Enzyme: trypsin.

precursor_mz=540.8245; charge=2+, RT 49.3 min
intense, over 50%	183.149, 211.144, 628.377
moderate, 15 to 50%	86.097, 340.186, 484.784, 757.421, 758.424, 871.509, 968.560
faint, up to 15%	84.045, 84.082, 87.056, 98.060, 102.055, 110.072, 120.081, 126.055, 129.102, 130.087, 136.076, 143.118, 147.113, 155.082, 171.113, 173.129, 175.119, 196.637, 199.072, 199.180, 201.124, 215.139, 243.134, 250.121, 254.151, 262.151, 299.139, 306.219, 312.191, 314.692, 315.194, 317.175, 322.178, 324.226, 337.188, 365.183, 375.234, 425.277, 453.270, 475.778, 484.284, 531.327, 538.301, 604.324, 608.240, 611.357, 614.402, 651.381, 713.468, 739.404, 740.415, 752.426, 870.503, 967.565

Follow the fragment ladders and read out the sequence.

The precursor m/z of 540.8245 at charge 2+ translates to a neutral mass of 1079.634 Da.

In the y series, reading runs from the C-terminus and begins at water plus a proton (19.018):
y1 175.119: +156.101 = R
y2 262.151: +87.032 = S
y3 375.234: +113.083 = L/I
y(n) 531.327: +156.093 = a gap that may be R, or G + V (this step gives no order)
y(n) 628.377: +97.050 = P
y(n) 757.421: +129.044 = E
y(n) 870.503: +113.082 = L/I
y(n) 967.565: +97.062 = P
From: last y ion; to: whole peptide (MH+); difference: 113.08 = L/I

b ladder as read from the N-terminus, with a proton (1.007) as the base:
b2 211.144: +210.137 = a gap that may be L/I + P (this step gives no order)
b3 324.226: +113.082 = L/I
b4 453.270: +129.044 = E

The steps fix LPLEP[156.093]LSR, where a mass stands for residues that they leave open. L stands for leucine or isoleucine, which have the same mass.

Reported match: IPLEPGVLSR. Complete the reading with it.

Gap 156.093 -> GV (156.090)
Calculated mass 1079.634 Da; observed 1079.634 Da.

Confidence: high
Peak labels: 628.377 = y6, 211.144 = b2, 183.149 = a2, 86.097 = imm L/I, 340.186 = int. PLE, 757.421 = y7, 453.270 = b4, 870.503 = y8, 175.119 = y1, 375.234 = y3, 324.226 = b3, 531.327 = y5, 484.284 = y9^2, 243.134 = int. LE, 215.139 = int. LE-28, 425.277 = a4, 314.692 = y6^2, 262.151 = y2, 102.055 = imm E, 306.219 = b3-18, 967.565 = y9, 254.151 = int. PGV, 84.045 = imm E-18, 201.124 = int. LS, 739.404 = y7-18, 322.178 = int. PLE-18, 155.082 = int. PG, 173.129 = int. LS-28